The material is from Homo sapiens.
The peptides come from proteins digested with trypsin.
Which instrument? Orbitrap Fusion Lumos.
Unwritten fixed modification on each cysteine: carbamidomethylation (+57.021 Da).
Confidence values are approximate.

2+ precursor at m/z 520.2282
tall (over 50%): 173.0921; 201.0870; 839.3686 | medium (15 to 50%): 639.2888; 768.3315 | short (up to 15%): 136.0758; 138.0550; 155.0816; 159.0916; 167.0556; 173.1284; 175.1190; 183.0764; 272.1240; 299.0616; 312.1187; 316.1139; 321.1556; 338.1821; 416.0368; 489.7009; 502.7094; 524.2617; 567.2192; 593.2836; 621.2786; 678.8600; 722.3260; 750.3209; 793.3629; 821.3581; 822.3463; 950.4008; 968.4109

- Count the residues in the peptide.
  It contains 8 residues.

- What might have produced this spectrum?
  {"AEAES[Formyl]WYR": 0.90}

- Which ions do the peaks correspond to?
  {"839.3686": "y6", "173.0921": "a2", "201.0870": "b2", "639.2888": "y4", "768.3315": "y5", "175.1190": "y1", "338.1821": "y2", "272.1240": "b3", "524.2617": "y3", "968.4109": "y7", "950.4008": "y7-H2O", "750.3209": "y5-H2O", "183.0764": "b2-H2O", "321.1556": "y2-NH3", "159.0916": "W immonium", "621.2786": "y4-H2O", "822.3463": "y6-NH3", "136.0758": "Y immonium", "821.3581": "y6-H2O", "316.1139": "internal-AES[Formyl]"}

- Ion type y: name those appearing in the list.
  y1, y2, y3, y4, y5, y6 and y7.